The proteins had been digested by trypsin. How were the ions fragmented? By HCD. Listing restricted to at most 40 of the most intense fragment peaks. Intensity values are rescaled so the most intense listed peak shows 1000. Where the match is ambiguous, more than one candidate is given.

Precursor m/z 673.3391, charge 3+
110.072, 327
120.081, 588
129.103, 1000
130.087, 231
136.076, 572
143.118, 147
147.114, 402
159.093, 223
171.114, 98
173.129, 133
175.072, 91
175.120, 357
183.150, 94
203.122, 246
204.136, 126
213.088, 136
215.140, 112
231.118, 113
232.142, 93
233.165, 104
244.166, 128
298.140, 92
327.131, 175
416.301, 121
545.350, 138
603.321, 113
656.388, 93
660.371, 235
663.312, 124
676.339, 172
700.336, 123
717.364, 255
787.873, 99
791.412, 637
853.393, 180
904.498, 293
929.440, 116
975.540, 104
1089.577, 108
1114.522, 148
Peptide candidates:
#1 KTMEINPDNGIMEELRK, 90%
PTMs: none
Explained intensity: 31%
Bond coverage: 7 of 16
Neutral mass: 2016.995 Da
Order not fixed by the main ion series: K1-I5, P7-D8, G10-E13, L15-R16
Fragment ions:
y1-H2O 129.103
y1-NH3 130.087
y1 147.114
y3 416.301
y4 545.350
b5 603.321
b6-NH3 700.336
b6 717.364
b8 929.440
y8 975.540
y9 1089.577